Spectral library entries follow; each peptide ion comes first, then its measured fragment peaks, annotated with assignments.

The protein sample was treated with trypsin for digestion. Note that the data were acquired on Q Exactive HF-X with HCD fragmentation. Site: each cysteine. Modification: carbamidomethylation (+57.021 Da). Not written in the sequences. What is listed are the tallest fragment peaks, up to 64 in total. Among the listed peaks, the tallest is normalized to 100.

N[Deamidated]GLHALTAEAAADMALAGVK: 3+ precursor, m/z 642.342
[102.057, 16] [imm. E],
[104.054, 7] [imm. M],
[111.046, 9],
[115.088, 8] [internal AA-CO],
[120.083, 20],
[129.104, 12] [y(1)-H2O+],
[131.072, 8],
[133.088, 100],
[136.078, 7],
[137.061, 7],
[143.084, 13] [internal AA],
[143.120, 12],
[147.115, 14] [y(1)+],
[155.072, 12],
[157.136, 6],
[169.136, 9],
[173.131, 7],
[177.115, 32],
[195.125, 7],
[197.131, 10],
[199.099, 8],
[201.090, 11] [internal AE],
[216.764, 8],
[233.167, 9],
[239.153, 10],
[243.127, 10],
[258.112, 10] [internal AAD],
[283.179, 7],
[287.153, 10],
[300.915, 6],
[300.957, 7],
[303.207, 14] [y(3)+],
[331.179, 8],
[353.185, 7],
[374.245, 16] [y(4)+],
[381.204, 6] [b(8)-H2O++],
[390.210, 6] [b(8)++],
[454.734, 31] [b(9)++],
[481.246, 8] [b(10)-H2O++],
[487.329, 12] [y(5)+],
[490.251, 31] [b(10)++],
[494.243, 12] [b(5)+],
[525.775, 11] [b(11)++],
[558.371, 28] [y(6)+],
[607.329, 15] [b(6)+],
[646.858, 7],
[689.409, 26] [y(7)+],
[690.378, 9],
[708.381, 12] [b(7)+],
[720.392, 8],
[761.393, 11],
[779.414, 18] [b(8)+],
[804.438, 53] [y(8)+],
[814.965, 6],
[815.485, 10],
[815.970, 7],
[875.477, 48] [y(9)+],
[908.458, 45] [b(9)+],
[946.516, 21] [y(10)+],
[949.482, 7],
[979.498, 27] [b(10)+],
[980.490, 10],
[1017.548, 10] [y(11)+],
[1022.531, 6]
Certainty: 95%